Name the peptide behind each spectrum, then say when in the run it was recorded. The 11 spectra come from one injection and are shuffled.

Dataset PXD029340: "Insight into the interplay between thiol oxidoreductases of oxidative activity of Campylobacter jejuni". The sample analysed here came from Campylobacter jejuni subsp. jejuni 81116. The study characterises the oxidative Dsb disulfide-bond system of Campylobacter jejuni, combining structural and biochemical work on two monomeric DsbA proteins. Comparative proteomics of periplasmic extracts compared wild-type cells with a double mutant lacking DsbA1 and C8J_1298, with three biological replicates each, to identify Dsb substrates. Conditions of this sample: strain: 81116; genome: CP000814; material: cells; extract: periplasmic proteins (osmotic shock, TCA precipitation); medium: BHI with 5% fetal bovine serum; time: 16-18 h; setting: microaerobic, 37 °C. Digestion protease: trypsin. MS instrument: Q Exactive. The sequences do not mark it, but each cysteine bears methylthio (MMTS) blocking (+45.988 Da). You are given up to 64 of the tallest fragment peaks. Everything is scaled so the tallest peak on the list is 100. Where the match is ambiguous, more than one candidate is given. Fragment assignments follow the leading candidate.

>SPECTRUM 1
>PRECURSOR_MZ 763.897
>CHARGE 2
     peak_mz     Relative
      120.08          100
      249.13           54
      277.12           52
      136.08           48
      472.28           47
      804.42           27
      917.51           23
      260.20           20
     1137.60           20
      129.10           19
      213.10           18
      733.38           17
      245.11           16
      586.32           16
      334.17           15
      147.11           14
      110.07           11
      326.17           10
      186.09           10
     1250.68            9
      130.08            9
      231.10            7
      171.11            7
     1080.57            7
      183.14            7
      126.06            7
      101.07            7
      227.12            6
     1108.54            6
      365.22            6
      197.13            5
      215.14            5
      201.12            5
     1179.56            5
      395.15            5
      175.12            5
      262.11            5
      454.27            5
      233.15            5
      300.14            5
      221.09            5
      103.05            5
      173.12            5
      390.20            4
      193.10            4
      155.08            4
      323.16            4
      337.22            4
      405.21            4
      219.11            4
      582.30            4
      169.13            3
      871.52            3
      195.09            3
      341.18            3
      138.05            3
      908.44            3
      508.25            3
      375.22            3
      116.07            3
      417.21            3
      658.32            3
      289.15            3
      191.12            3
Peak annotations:
* 260.20 = y(2)
* 375.22 = y(3)
* 472.28 = y(4)
* 586.32 = y(5)
* 733.38 = y(6)
* 804.42 = y(7)
* 917.51 = y(8)
* 1080.57 = y(9)
* 1137.60 = y(10)
* 1250.68 = y(11)
* 277.12 = b(2)
* 390.20 = b(3)
* 454.27 = y(4)-H2O
* 249.13 = a(2)
* 193.10 = internal-GY-CO
* 221.09 = internal-GY
* 334.17 = internal-LGY
* 405.21 = internal-GYLA
* 120.08 = Imm-F
* 136.08 = Imm-Y
Candidate peptides:
#1 FELGYLAFNPDLK (very strong)
Eluted at 141.3 min

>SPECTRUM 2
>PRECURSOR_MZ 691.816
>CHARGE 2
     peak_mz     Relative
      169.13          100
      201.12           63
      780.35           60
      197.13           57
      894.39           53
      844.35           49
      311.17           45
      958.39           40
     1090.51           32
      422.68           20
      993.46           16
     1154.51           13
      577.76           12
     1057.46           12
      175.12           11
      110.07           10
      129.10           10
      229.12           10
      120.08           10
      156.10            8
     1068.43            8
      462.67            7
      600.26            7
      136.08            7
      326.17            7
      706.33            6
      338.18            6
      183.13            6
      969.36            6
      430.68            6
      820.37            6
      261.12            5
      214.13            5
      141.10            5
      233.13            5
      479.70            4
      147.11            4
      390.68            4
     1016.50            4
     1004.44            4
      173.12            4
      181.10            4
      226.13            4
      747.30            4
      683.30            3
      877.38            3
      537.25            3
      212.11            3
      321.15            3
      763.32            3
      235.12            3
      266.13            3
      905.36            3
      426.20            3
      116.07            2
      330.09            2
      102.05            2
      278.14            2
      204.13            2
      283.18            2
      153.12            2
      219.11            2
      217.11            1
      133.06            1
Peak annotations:
* 175.12 = y(1)
* 338.18 = y(2)
* 600.26 = y(4)
* 747.30 = y(5)
* 844.35 = y(6)
* 422.68 = y(6)^2
* 958.39 = y(7)
* 479.70 = y(7)^2
* 1057.46 = y(8)
* 1154.51 = y(9)
* 577.76 = y(9)^2
* 326.17 = b(3)
* 321.15 = y(2)-NH3
* 780.35 = y(6)-CH4SO
* 390.68 = y(6)-CH4SO^2
* 894.39 = y(7)-CH4SO
* 993.46 = y(8)-CH4SO
* 1090.51 = y(9)-CH4SO
* 201.12 = a(2)
* 683.30 = parent-NH3^2
* 311.17 = internal-PVN
* 136.08 = Imm-Y
Candidate peptides:
#1 DIPVNPM[Oxidation]CIYR (very strong)
Eluted at 101.2 min

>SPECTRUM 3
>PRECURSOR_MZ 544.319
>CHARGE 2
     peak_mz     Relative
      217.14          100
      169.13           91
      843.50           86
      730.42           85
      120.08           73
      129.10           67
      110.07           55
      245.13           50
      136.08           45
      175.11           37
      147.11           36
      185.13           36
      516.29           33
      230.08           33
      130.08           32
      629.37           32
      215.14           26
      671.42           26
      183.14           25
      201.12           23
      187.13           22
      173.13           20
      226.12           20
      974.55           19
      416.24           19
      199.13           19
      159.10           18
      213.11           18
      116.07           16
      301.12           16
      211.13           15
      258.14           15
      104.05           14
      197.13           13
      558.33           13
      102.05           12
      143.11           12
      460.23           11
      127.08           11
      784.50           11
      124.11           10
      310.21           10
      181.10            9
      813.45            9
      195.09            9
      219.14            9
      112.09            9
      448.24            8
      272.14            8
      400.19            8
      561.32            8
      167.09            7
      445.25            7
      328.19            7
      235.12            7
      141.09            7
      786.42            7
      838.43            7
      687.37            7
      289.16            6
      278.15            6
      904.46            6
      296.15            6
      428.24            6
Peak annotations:
* 289.16 = y(2)
* 516.29 = y(4)
* 629.37 = y(5)
* 730.42 = y(6)
* 843.50 = y(7)
* 974.55 = y(8)
* 245.13 = b(2)
* 671.42 = b(6)
* 400.19 = y(3)-NH3
* 217.14 = a(2)
* 104.05 = Imm-M
Candidate peptides:
#1 IMITLVQNR (very strong)
Eluted at 82.0 min

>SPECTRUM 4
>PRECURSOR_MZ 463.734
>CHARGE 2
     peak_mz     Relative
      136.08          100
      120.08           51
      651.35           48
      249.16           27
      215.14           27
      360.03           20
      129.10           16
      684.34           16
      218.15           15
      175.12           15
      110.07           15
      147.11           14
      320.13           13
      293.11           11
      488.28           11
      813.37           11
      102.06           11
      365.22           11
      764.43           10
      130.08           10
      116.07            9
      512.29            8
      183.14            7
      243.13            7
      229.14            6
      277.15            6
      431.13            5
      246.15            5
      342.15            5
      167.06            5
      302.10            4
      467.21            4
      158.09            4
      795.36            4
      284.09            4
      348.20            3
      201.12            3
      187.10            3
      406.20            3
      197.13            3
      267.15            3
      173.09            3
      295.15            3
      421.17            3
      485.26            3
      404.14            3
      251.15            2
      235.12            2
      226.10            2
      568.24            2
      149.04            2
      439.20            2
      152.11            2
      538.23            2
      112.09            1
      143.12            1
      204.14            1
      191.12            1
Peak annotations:
* 147.11 = y(1)
* 218.15 = y(2)
* 365.22 = y(3)
* 512.29 = y(4)
* 684.34 = y(6)
* 813.37 = y(7)
* 243.13 = b(2)
* 129.10 = y(1)-H2O
* 795.36 = y(7)-H2O
* 215.14 = a(2)
* 284.09 = internal-EGD-H2O
* 302.10 = internal-EGD
* 102.06 = Imm-E
* 120.08 = Imm-F
Candidate peptides:
#1 LEGDFFAK (very strong)
Eluted at 72.8 min

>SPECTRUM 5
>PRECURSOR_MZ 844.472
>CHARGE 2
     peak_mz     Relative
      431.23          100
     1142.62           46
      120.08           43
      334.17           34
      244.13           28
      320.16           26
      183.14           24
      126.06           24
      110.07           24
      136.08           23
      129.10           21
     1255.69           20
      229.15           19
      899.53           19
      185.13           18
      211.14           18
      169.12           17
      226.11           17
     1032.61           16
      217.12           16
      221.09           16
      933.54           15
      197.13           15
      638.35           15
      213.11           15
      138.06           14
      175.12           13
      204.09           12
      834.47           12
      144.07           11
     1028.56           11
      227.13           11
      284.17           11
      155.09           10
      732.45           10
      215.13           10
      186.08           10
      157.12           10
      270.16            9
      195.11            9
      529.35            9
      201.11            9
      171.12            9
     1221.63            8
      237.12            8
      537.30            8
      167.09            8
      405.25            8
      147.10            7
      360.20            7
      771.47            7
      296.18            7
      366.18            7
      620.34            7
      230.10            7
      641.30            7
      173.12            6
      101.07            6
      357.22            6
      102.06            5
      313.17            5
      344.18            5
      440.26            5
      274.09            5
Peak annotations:
* 175.12 = y(1)
* 529.35 = y(5)
* 771.47 = y(7)
* 899.53 = y(9)
* 1028.56 = y(10)
* 1142.62 = y(11)
* 1255.69 = y(12)
* 221.09 = b(2)
* 320.16 = b(3)
* 102.06 = Imm-E
* 136.08 = Imm-Y
Candidate peptides:
#1 YGVLINEGALEGLLAR (very strong)
Eluted at 149.6 min

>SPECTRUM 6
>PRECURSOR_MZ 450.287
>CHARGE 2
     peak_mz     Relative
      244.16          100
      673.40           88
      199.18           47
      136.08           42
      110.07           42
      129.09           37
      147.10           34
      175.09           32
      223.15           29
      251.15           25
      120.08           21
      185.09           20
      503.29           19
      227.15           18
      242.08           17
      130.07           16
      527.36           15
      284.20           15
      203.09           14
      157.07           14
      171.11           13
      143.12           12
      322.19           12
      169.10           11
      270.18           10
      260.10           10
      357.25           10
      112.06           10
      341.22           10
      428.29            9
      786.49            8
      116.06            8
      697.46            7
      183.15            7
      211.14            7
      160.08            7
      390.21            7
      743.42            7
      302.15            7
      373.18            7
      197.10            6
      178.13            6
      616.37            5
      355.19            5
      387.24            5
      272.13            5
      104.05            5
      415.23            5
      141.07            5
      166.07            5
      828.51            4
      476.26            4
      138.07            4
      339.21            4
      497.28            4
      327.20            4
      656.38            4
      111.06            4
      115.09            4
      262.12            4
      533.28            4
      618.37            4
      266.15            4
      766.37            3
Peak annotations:
* 390.21 = y(3)
* 503.29 = y(4)
* 616.37 = y(5)
* 673.40 = y(6)
* 786.49 = y(7)
* 284.20 = b(3)
* 272.13 = y(2)-NH3
* 373.18 = y(3)-NH3
* 199.18 = a(2)
Candidate peptides:
#1 LIGILTNR (very strong)
Eluted at 78.1 min

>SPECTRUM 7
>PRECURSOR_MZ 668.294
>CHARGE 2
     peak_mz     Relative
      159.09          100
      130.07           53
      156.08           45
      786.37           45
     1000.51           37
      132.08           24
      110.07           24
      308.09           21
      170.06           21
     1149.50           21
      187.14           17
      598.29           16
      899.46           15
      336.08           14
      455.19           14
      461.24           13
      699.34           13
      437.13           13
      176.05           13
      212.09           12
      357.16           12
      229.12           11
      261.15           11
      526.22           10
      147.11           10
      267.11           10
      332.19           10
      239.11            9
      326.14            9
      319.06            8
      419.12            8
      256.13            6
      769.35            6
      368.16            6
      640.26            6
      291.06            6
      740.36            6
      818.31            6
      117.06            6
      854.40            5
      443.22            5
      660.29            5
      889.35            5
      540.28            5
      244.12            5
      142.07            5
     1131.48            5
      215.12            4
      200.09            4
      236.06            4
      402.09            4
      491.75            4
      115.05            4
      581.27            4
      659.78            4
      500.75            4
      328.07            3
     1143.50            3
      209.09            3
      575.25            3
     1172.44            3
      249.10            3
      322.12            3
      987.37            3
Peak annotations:
* 147.11 = y(1)
* 332.19 = y(3)
* 461.24 = y(4)
* 598.29 = y(5)
* 699.34 = y(6)
* 786.37 = y(7)
* 899.46 = y(8)
* 1000.51 = y(9)
* 500.75 = y(9)^2
* 1149.50 = y(10)
* 575.25 = y(10)^2
* 336.08 = b(2)
* 437.13 = b(3)
* 443.22 = y(4)-H2O
* 581.27 = y(5)-NH3
* 769.35 = y(7)-NH3
* 491.75 = y(9)-H2O^2
* 419.12 = b(3)-H2O
* 1172.44 = b(10)-NH3
* 659.78 = parent-NH3^2
* 249.10 = internal-HE-H2O
* 267.11 = internal-HE
* 368.16 = internal-THE
* 455.19 = internal-STHE
* 110.07 = Imm-H
* 159.09 = Imm-W
* 660.29 = parent-NH3^2 13C
Candidate peptides:
#1 WCTISTHEANK (very strong)
Eluted at 59.2 min

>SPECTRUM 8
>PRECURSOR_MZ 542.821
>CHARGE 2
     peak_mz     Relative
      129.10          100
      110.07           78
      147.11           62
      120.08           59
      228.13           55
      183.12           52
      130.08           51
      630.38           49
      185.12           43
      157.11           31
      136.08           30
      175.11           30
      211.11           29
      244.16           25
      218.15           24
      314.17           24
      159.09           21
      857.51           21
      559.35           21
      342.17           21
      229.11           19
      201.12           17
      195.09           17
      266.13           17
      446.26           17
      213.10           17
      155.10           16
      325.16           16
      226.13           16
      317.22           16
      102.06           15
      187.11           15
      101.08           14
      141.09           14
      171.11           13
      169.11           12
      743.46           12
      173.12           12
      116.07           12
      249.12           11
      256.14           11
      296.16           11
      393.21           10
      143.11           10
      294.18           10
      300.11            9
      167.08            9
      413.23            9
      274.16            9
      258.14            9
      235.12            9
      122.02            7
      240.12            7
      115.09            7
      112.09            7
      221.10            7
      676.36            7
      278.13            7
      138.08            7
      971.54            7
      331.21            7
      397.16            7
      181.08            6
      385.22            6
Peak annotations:
* 147.11 = y(1)
* 218.15 = y(2)
* 317.22 = y(3)
* 446.26 = y(4)
* 559.35 = y(5)
* 630.38 = y(6)
* 743.46 = y(7)
* 857.51 = y(8)
* 971.54 = y(9)
* 228.13 = b(2)
* 342.17 = b(3)
* 201.12 = y(2)-NH3
* 325.16 = b(3)-NH3
* 314.17 = internal-ALE
* 102.06 = Imm-E
Candidate peptides:
#1 LNNLALEVAK (very strong)
Eluted at 70.0 min

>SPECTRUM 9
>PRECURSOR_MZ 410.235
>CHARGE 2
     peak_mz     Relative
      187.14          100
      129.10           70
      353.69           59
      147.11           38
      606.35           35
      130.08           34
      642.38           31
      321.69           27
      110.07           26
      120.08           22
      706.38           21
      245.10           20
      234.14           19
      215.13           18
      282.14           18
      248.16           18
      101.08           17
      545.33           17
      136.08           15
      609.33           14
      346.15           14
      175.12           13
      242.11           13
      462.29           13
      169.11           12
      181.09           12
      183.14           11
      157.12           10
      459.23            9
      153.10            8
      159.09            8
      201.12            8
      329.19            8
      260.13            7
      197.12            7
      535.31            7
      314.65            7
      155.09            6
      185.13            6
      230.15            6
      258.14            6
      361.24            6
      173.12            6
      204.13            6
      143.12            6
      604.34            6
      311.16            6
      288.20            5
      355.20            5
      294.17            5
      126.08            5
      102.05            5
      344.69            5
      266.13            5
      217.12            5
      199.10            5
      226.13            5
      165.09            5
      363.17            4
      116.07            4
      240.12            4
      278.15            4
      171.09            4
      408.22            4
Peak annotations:
* 147.11 = y(1)
* 248.16 = y(2)
* 361.24 = y(3)
* 462.29 = y(4)
* 609.33 = y(5)
* 706.38 = y(6)
* 353.69 = y(6)^2
* 459.23 = b(4)
* 230.15 = y(2)-H2O
* 545.33 = y(5)-CH4SO
* 642.38 = y(6)-CH4SO
* 321.69 = y(6)-CH4SO^2
* 344.69 = y(6)-H2O^2
Candidate peptides:
#1 LPM[Oxidation]TLTK (very strong)
Eluted at 36.5 min

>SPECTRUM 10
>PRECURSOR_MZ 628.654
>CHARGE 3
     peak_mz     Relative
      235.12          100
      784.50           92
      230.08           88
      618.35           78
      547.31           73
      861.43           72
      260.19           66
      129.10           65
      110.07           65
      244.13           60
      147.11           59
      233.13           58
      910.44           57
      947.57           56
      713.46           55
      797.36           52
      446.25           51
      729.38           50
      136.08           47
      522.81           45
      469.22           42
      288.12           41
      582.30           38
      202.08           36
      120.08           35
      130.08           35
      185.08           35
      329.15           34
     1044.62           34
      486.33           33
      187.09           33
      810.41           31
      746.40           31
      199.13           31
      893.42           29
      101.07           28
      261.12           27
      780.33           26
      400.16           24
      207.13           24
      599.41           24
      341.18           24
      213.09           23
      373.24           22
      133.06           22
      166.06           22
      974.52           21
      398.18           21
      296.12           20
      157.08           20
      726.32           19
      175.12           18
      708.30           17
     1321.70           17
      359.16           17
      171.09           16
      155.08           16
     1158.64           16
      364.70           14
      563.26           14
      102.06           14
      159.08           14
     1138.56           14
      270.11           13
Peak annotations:
* 147.11 = y(1)
* 547.31 = y(5)
* 618.35 = y(6)
* 746.40 = y(7)
* 861.43 = y(8)
* 974.52 = y(9)
* 1158.64 = y(11)
* 1321.70 = y(12)
* 230.08 = b(2)
* 329.15 = b(3)
* 563.26 = b(5)
* 726.32 = b(6)
* 797.36 = b(7)
* 910.44 = b(8)
* 1138.56 = b(10)
* 729.38 = y(7)-NH3
* 364.70 = y(7)-H2O^2
* 780.33 = b(7)-NH3
* 893.42 = b(8)-NH3
* 202.08 = a(2)
* 159.08 = internal-TG
* 207.13 = internal-PH-CO
* 235.12 = internal-PH
* 270.11 = internal-TGE-H2O
* 288.12 = internal-TGE
* 359.16 = internal-ATGE
* 398.18 = internal-PHY
* 469.22 = internal-PHYA
* 582.30 = internal-PHYAL
* 101.07 = Imm-Q
* 102.06 = Imm-E
* 110.07 = Imm-H
* 136.08 = Imm-Y
Candidate peptides:
#1 NDVPHYALLDQATGEIK (very strong)
Eluted at 96.8 min

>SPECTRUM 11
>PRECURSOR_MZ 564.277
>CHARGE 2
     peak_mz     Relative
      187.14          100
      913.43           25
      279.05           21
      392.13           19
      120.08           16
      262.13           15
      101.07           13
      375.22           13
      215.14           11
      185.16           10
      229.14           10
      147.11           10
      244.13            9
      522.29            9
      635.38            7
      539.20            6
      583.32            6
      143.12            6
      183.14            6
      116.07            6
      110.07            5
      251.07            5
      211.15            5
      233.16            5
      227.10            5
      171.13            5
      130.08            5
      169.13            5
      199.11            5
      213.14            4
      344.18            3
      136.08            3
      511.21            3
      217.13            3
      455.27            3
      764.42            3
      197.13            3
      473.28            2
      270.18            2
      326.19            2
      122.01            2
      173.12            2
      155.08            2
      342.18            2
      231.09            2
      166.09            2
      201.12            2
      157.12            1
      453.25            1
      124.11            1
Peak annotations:
* 375.22 = y(3)
* 522.29 = y(4)
* 635.38 = y(5)
* 764.42 = y(6)
* 913.43 = y(7)
* 215.14 = b(2)
* 244.13 = y(2)-H2O
* 197.13 = b(2)-H2O
* 187.14 = a(2)
* 279.05 = internal-CE
* 392.13 = internal-ICE
* 539.20 = internal-CELF
* 120.08 = Imm-F
Candidate peptides:
#1 TICELFLDK (very strong)
Eluted at 139.2 min